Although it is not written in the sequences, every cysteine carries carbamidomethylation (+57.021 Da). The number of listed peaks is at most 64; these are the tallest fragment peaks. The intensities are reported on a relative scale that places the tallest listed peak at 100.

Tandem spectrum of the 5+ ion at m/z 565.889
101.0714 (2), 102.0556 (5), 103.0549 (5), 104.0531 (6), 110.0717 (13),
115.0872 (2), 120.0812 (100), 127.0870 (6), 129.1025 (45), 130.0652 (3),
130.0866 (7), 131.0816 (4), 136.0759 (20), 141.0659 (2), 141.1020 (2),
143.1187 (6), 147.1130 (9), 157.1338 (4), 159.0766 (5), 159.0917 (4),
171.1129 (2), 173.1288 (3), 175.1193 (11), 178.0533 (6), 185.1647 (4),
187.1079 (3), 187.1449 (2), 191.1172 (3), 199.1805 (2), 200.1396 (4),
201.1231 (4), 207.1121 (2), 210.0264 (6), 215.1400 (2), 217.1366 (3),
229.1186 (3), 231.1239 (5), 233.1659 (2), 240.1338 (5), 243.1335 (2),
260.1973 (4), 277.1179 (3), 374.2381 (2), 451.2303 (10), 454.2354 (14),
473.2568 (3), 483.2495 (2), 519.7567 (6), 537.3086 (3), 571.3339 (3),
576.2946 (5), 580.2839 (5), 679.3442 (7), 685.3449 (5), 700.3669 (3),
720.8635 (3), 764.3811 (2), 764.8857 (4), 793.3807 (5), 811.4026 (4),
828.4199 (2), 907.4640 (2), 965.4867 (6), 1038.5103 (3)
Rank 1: ADKQHVLDMLFSAFEKHQYYNLK
Assignment confidence: almost certain
Monoisotopic mass: 2824.4007 Da; Share of listed intensity explained: 71%; Taxon: Homo sapiens; Neutral mass: 2824.409 Da
Assigned peaks: immonium Q 101.0714, immonium E 102.0556, immonium M 104.0531, immonium H 110.0717, immonium F 120.0812, y1-H2O+ 129.1025, y1-NH3+ 130.0866, immonium Y 136.0759, y1+ 147.1130, a2+ 159.0766, int(LD-CO) 201.1231, int(LD) 229.1186, y2+ 260.1973, int(FE) 277.1179, y3+ 374.2381, b8++ 454.2354, y7++ 483.2495, b9++ 519.7567, y4+ 537.3086, b10++ 576.2946, b5+ 580.2839, b6+ 679.3442, y10++ 685.3449, y5+ 700.3669, y11++ 720.8635, y12++ 764.3811, b14-H2O++ 793.3807, y6-NH3+ 811.4026, y6+ 828.4199, b8+ 907.4640, y7+ 965.4867, b9+ 1038.5103

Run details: Sample origin: Homo sapiens. Conditions of this sample: material: peripheral blood mononuclear cells; treatment: inflammatory stimulation plus dexamethasone; extract: nuclear proteins; method: Q Exactive LC-MS/MS. Proteolysis: trypsin. Note that fragmentation was by HCD.